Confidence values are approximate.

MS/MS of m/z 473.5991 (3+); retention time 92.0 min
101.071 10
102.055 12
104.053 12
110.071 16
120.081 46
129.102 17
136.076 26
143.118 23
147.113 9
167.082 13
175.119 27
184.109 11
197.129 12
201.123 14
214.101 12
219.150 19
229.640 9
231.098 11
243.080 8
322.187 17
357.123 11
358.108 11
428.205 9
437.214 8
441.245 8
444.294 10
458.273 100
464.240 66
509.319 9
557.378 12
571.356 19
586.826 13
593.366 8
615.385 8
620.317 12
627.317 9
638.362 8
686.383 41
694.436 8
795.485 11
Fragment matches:
ion	m/z
y1	175.12
y4	444.29
y5	557.38
y6	694.44
y7	795.49
y10++	586.83
a2	219.15
immonium E	102.06
immonium H	110.07
immonium F	120.08
Ranking:
- VFTEFTHIVAVR [99%]
Mods: none
Calculated monoisotopic mass: 1417.7718 Da
Error: +2.6 ppm
Explained intensity: 24%
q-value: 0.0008
Neutral mass: 1417.775 Da
Residues the ladder does not order: V1-F2, T3-F5, V9-V11

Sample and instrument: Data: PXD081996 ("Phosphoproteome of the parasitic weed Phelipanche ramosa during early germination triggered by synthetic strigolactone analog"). The study examines protein phosphorylation changes in conditioned seeds of the root parasitic weed branched broomrape during early germination induced by the synthetic strigolactone analog rac-GR24. Conditioned seeds were treated with GR24 or water for 30 min and 6 h, and peptides before and after phosphopeptide enrichment were profiled. Only one run is deposited here. Sample details: organism: Phelipanche ramosa; material: seeds. Digest: trypsin. The spectra come from Orbitrap Exploris 240, and fragmentation was by HCD.